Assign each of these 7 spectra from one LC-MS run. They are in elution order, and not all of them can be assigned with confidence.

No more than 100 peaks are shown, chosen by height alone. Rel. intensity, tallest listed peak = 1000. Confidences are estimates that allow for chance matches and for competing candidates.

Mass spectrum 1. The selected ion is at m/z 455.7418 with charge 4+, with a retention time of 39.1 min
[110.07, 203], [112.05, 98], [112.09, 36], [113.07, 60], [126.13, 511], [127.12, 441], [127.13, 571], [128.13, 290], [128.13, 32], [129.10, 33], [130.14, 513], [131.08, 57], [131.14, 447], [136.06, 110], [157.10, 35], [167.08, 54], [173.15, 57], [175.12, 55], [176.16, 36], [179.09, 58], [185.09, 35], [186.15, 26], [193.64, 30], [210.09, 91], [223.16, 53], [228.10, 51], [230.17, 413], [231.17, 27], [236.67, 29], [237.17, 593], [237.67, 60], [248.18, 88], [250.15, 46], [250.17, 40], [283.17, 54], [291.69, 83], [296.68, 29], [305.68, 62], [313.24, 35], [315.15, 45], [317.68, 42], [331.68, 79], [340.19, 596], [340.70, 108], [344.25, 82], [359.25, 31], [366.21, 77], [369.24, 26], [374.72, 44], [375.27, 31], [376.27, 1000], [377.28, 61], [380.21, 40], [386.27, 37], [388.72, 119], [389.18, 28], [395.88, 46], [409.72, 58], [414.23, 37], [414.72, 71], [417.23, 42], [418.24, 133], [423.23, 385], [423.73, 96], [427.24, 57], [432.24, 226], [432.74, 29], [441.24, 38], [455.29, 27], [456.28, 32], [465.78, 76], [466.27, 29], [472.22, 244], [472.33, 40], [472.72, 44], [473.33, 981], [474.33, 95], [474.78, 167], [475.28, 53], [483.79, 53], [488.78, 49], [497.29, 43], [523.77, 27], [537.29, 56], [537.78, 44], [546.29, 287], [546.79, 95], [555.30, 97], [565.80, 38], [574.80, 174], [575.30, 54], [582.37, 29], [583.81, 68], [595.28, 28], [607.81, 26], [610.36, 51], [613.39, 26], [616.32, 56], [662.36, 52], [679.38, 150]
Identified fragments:
376.27 y1
473.33 y2
237.17 y2++
386.27 b1
193.64 b1++
610.36 b3
305.68 b3++
389.18 b4++
595.28 b8++
359.25 y1-NH3
613.39 y4-H2O
296.68 b3-H2O++
679.38 b4-H3PO4
340.19 b4-H3PO4++
388.72 b5-H3PO4++
432.24 b6-H3PO4++
472.22 b6-H2O++
488.78 b7-H3PO4++
546.29 b8-H3PO4++
574.80 b9-H3PO4++
582.37 a3
157.10 int. PS-CO
167.08 int. PS-H2O
185.09 int. PS
110.07 immonium H
112.09 immonium R-NH3
230.17 tag ion
126.13 reporter ion
127.12 reporter ion
127.13 reporter ion
128.13 reporter ion
128.13 reporter ion
130.14 reporter ion
131.14 reporter ion
231.17 tag ion iso1
237.67 y2++ iso1
340.70 b4-H3PO4++ iso1
377.28 y1 iso1
432.74 b6-H3PO4++ iso1
472.72 b6-H2O++ iso1
474.33 y2 iso1
546.79 b8-H3PO4++ iso1
575.30 b9-H3PO4++ iso1
Likeliest peptide: [+229.1629]-RSHS[+79.9663]PSIDGTPK[+229.1629]
How sure: very high, 98%
Molecular formula: C69[13C]8H129N20[15N]2O26P | Calculated mass: 1818.9395 Da | Precursor error: -0.8 ppm

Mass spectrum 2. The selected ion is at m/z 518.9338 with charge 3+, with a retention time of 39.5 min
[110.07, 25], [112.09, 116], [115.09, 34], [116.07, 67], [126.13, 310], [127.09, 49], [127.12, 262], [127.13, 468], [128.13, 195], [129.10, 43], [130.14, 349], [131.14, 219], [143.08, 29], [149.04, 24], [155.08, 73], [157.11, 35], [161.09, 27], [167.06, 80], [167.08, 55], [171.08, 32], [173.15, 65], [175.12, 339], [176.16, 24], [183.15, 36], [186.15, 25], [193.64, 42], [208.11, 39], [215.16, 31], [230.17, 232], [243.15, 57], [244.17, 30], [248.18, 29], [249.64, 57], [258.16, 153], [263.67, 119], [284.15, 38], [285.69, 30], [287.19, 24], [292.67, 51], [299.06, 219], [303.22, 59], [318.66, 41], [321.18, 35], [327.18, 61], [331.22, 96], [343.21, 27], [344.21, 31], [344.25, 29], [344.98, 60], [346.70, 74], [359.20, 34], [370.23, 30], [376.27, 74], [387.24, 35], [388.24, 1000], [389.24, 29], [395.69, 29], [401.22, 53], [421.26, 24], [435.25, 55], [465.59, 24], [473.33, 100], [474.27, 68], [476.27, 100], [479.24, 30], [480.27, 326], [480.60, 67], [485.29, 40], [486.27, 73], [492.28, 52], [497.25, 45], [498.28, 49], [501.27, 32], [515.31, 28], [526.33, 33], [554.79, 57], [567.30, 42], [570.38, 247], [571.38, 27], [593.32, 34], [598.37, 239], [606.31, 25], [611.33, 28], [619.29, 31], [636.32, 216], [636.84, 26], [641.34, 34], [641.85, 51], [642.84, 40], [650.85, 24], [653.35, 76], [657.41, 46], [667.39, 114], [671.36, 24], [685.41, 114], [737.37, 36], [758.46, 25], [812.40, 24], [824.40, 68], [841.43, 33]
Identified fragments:
175.12 y1
515.31 y4
258.16 y4++
331.22 b1
388.24 b2
485.29 b3
598.37 b4
685.41 b5
157.11 y1-H2O
401.22 y3-NH3
498.28 y4-NH3
249.64 y4-NH3++
292.67 y5-H3PO4++
671.36 y6-H3PO4
370.23 b2-H2O
667.39 b5-H2O
641.85 b11-H3PO4++
303.22 a1
570.38 a4
657.41 a5
486.27 precursor-H3PO4+++
112.09 immonium R-NH3
230.17 tag ion
126.13 reporter ion
127.12 reporter ion
127.13 reporter ion
128.13 reporter ion
130.14 reporter ion
131.14 reporter ion
389.24 b2 iso1
571.38 a4 iso1
Likeliest peptide: [+229.1629]-TGPLSTSS[+79.9663]PSRR
How sure: high, 95%
Alternative assignments: [+229.1629]-TGPLSTS[+79.9663]SPSRR (very low, 5%)
Same sequence; the site is what is uncertain.
Molecular formula: C58[13C]4H109N19[15N]O24P | Calculated mass: 1553.7766 Da | Precursor error: +1.9 ppm

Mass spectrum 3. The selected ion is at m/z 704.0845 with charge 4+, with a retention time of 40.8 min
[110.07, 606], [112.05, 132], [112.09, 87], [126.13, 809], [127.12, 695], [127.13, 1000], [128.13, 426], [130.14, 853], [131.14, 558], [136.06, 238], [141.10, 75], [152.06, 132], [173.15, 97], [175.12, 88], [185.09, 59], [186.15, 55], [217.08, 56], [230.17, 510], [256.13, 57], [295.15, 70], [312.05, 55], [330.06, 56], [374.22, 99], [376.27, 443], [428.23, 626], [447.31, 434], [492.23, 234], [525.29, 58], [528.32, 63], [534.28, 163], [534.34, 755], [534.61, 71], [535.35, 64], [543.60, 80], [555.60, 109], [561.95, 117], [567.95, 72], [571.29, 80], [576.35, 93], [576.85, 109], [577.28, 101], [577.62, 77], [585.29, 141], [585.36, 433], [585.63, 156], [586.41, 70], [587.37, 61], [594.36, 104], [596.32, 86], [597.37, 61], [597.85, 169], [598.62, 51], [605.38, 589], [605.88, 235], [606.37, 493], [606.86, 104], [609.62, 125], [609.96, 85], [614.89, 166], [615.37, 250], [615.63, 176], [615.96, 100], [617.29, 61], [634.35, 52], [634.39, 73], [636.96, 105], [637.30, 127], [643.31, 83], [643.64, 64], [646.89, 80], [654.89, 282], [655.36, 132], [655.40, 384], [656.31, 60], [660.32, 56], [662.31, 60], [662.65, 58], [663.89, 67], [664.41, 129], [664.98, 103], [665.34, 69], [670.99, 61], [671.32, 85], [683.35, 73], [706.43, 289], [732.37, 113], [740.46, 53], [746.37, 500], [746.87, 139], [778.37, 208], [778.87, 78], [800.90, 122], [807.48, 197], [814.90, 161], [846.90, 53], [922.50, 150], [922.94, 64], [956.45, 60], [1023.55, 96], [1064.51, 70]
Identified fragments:
376.27 y1
447.31 y2
534.34 y3
605.38 y4
706.43 y5
807.48 y6
922.50 y7
1023.55 y8
492.23 b2
660.32 b4
617.29 b10++
587.37 y4-H2O
428.23 b2-CH4SO
525.29 b3-CH4SO
596.32 b4-CH4SO
683.35 b5-CH4SO
956.45 b8-CH4SO
778.37 b14-H3PO4++
846.90 b15-H3PO4++
256.13 int. PAS
110.07 immonium H
112.09 immonium R-NH3
230.17 tag ion
126.13 reporter ion
127.12 reporter ion
127.13 reporter ion
128.13 reporter ion
130.14 reporter ion
131.14 reporter ion
535.35 y3 iso1
778.87 b14-H3PO4++ iso1
Likeliest peptide: [+229.1629]-M[+15.9949]DPASSGEGRPVS[+79.9663]GHTDTTASAK[+229.1629]
How sure: low, 45%
Alternative assignments: [+229.1629]-M[+15.9949]DPAS[+79.9663]SGEGRPVSGHTDTTASAK[+229.1629] (very low, 35%); [+229.1629]-M[+15.9949]DPASS[+79.9663]GEGRPVSGHTDTTASAK[+229.1629] (very low, 20%)
Same sequence; the site is what is uncertain.

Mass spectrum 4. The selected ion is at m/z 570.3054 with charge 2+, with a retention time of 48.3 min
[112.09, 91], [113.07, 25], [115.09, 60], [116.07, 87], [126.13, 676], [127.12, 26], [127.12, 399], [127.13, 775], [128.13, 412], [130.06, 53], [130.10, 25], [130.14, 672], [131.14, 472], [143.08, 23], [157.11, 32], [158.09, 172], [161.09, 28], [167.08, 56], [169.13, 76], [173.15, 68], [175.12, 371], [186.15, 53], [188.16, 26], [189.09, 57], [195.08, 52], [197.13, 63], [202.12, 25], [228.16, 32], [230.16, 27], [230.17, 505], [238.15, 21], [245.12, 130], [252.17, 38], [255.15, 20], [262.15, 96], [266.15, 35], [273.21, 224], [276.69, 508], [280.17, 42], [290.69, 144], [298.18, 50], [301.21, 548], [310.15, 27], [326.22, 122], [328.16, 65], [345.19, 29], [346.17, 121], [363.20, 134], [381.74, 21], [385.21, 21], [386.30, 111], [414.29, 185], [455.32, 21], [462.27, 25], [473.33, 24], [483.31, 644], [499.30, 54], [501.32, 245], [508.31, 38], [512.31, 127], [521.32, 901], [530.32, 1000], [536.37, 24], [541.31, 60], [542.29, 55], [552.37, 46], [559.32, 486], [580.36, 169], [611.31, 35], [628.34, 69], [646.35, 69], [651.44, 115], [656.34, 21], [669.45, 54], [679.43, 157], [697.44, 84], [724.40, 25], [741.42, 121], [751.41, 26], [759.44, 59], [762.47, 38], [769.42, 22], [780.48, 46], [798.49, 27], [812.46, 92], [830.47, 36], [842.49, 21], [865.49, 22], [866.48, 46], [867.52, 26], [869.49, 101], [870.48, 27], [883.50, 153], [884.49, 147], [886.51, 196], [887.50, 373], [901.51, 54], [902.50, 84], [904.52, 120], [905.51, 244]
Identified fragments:
175.12 y1
262.15 y2
363.20 y3
462.27 y4
559.32 y5
280.17 y5++
301.21 b1
414.29 b2
157.11 y1-H2O
158.09 y1-NH3
245.12 y2-NH3
345.19 y3-H2O
346.17 y3-NH3
541.31 y5-H2O
542.29 y5-NH3
628.34 y6-H3PO4
741.42 y7-H3PO4
483.31 b3-H3PO4
580.36 b4-H3PO4
679.43 b5-H3PO4
780.48 b6-H3PO4
867.52 b7-H3PO4
273.21 a1
386.30 a2
521.32 precursor-H3PO4++
161.09 int. TS-CO
169.13 int. PV-CO
189.09 int. TS
197.13 int. PV
298.18 int. PVT
385.21 int. PVTS
112.09 immonium R-NH3
230.17 tag ion
126.13 reporter ion
127.12 reporter ion
127.12 reporter ion
127.13 reporter ion
128.13 reporter ion
130.14 reporter ion
131.14 reporter ion
Likeliest peptide: [+229.1629]-ALS[+79.9663]PVTSR
How sure: very high, 99%
Molecular formula: C43[13C]4H84N12[15N]O17P | Calculated mass: 1138.5950 Da | Precursor error: +1.1 ppm | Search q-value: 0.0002

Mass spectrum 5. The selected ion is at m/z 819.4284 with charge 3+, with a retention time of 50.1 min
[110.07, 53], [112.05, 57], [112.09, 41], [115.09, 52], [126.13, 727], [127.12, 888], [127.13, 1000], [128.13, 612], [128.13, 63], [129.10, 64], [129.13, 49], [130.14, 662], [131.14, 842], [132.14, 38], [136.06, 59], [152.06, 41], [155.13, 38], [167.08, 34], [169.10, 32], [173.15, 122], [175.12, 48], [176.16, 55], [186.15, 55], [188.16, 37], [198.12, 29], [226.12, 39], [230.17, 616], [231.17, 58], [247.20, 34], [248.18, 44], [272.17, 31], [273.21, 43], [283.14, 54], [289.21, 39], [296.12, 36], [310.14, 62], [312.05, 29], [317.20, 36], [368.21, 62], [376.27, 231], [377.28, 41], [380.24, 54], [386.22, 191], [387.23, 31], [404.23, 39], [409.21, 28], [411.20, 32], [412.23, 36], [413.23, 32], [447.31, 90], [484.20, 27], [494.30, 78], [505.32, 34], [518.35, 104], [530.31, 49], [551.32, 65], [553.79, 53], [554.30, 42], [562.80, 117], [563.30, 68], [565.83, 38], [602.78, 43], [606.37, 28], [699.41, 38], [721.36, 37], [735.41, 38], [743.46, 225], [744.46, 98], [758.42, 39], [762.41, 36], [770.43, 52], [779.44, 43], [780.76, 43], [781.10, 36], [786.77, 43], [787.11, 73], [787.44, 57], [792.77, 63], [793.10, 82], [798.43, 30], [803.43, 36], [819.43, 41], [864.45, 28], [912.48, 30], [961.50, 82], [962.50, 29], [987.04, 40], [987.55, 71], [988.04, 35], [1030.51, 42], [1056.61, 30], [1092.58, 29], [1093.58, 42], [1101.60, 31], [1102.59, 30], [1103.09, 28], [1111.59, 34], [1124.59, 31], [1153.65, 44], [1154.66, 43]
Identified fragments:
376.27 y1
447.31 y2
518.35 y3
743.46 y5
1153.65 y9
987.04 y17++
317.20 b1
484.20 b2
602.78 b9++
386.22 b2-H3PO4
553.79 b9-H3PO4++
289.21 a1
786.77 precursor-H3PO4+++
819.43 precursor+++
283.14 int. PGQ
310.14 int. PPD
409.21 int. PPDV
411.20 int. PGQQ
412.23 int. PSAR
112.09 immonium R-NH3
230.17 tag ion
126.13 reporter ion
127.12 reporter ion
127.13 reporter ion
128.13 reporter ion
128.13 reporter ion
129.13 reporter ion
130.14 reporter ion
131.14 reporter ion
132.14 reporter ion iso1
231.17 tag ion iso1
377.28 y1 iso1
387.23 b2-H3PO4 iso1
554.30 b9-H3PO4++ iso1
744.46 y5 iso1
787.11 precursor-H3PO4+++ iso1
787.44 precursor-H3PO4+++ iso2
987.55 y17++ iso1
988.04 y17++ iso2
1154.66 y9 iso1
Likeliest peptide: [+229.1629]-SS[+79.9663]PSARPPDVPGQQPQAAK[+229.1629]
How sure: moderate, 80%
Alternative assignments: [+229.1629]-S[+79.9663]SPSARPPDVPGQQPQAAK[+229.1629] (very low, 10%); [+229.1629]-SSPS[+79.9663]ARPPDVPGQQPQAAK[+229.1629] (very low, 10%)
Same sequence; the site is what is uncertain.

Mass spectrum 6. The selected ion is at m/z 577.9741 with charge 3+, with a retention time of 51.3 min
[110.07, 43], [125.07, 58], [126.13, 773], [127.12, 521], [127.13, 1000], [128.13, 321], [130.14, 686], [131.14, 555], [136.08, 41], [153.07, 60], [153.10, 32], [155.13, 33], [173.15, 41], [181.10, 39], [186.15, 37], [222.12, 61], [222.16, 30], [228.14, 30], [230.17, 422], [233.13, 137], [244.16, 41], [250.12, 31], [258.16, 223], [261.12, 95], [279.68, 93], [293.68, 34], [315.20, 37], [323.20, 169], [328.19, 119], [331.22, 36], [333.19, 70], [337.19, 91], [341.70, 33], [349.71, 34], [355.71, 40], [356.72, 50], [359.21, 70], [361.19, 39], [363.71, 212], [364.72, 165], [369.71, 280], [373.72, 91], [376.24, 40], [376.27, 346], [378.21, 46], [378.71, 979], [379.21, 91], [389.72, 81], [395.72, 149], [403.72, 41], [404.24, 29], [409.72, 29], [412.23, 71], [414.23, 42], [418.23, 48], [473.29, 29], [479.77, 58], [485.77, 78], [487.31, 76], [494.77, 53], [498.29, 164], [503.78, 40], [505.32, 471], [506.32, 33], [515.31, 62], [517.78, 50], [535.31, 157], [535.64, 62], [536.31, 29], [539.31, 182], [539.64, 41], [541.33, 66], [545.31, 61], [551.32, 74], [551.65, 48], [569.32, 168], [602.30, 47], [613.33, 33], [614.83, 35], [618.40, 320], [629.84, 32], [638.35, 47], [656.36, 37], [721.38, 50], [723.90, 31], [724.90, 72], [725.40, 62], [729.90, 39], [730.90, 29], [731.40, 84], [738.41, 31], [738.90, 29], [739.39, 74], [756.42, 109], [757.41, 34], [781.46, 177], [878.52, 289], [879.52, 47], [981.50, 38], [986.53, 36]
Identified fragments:
376.27 y1
505.32 y2
618.40 y3
781.46 y4
878.52 y5
359.21 b1
515.31 b2
258.16 b2++
293.68 b3++
337.19 b4++
487.31 y2-H2O
498.29 b2-NH3
569.32 b3-NH3
656.36 b4-NH3
328.19 b4-H2O++
756.42 b5-H3PO4
378.71 b5-H3PO4++
629.84 b9-H3PO4++
331.22 a1
545.31 precursor-H3PO4+++
228.14 int. RA
233.13 int. PY-CO
261.12 int. PY
136.08 immonium Y
230.17 tag ion
126.13 reporter ion
127.12 reporter ion
127.13 reporter ion
128.13 reporter ion
130.14 reporter ion
131.14 reporter ion
379.21 b5-H3PO4++ iso1
506.32 y2 iso1
879.52 y5 iso1
Likeliest peptide: [+229.1629]-ERAST[+79.9663]PYIEK[+229.1629]
How sure: low, 60%
Alternative assignments: [+229.1629]-ERAS[+79.9663]TPYIEK[+229.1629] (low, 40%)
Same sequence; the site is what is uncertain.

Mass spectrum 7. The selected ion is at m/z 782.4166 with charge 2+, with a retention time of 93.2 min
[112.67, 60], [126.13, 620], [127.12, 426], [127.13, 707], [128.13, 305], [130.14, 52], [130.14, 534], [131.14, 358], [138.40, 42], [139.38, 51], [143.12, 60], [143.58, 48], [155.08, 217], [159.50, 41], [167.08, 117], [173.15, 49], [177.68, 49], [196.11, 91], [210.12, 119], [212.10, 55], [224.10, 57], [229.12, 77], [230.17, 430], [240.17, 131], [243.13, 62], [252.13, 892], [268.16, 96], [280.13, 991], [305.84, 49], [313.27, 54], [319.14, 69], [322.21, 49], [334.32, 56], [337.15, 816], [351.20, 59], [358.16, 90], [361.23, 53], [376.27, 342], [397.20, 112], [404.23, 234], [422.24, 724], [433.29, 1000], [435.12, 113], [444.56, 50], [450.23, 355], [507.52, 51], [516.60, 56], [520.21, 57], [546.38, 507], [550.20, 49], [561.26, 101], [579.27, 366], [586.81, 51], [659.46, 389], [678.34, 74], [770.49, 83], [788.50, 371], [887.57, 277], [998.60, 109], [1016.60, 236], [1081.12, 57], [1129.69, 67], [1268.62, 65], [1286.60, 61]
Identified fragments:
376.27 y1
433.29 y2
546.38 y3
659.46 y4
788.50 y5
887.57 y6
1016.60 y7
1129.69 y8
435.12 b4
770.49 y5-H2O
998.60 y7-H2O
280.13 b3-H3PO4
337.15 b4-H3PO4
450.23 b5-H3PO4
579.27 b6-H3PO4
678.34 b7-H3PO4
155.08 int. PG
229.12 int. EV
243.13 int. IE
268.16 int. PGI
358.16 int. EVE
397.20 int. PGIE
230.17 tag ion
126.13 reporter ion
127.12 reporter ion
127.13 reporter ion
128.13 reporter ion
130.14 reporter ion
130.14 reporter ion
131.14 reporter ion
Likeliest peptide: [+42.0106]-AS[+79.9663]PGIEVELLGK[+229.1629]
How sure: very high, 99%
Molecular formula: C64[13C]4H116N14[15N]O24P | Calculated mass: 1562.8160 Da | Precursor error: +1.7 ppm | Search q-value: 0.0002

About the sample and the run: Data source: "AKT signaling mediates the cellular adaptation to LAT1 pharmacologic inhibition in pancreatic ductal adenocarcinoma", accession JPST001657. Sampled organism(s): Homo sapiens. Cell lysates digested, labelled with tandem mass tags, phosphopeptides enriched by immobilized metal affinity chromatography (stepwise elution fractions); LC-MS/MS on a Q Exactive with MS2-based TMT quantitation. Digestion: trypsin. Recorded on Q Exactive.